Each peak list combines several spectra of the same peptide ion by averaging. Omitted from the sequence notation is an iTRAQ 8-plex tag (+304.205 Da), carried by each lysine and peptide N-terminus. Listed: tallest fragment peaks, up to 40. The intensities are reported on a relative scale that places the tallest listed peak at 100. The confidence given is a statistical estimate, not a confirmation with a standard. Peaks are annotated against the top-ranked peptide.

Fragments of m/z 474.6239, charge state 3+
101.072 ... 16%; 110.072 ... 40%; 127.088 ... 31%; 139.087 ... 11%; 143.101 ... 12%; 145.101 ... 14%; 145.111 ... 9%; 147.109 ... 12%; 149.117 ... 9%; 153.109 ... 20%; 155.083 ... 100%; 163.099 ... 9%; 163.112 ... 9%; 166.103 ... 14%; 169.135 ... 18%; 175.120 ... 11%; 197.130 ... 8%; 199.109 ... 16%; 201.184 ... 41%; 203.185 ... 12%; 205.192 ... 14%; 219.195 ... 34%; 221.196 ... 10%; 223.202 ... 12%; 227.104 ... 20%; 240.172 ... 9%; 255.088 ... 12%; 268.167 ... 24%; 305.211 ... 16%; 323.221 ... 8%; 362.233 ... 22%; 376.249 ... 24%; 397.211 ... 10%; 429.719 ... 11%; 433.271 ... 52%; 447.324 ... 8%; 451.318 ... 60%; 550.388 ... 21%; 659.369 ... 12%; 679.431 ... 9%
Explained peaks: 451.318 [y1 +K]; 433.271 [b1 +Q]; 659.369 [b3 +PE]; 101.072 [imm(Q)]; 305.211 [intact tag]
Top hit: QPELAQK
Match confidence: confident
Mods: only the fixed ones
Theoretical neutral mass: 1420.8499 Da
Bond coverage: 3 of 6
Protein match: Thiamine-binding periplasmic protein (thiB, P31550)
Residues: 255-261
Order not shown by the fragments: P2-E3, L4-Q6

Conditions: The specimen is from Escherichia coli. Fragmented using HCD.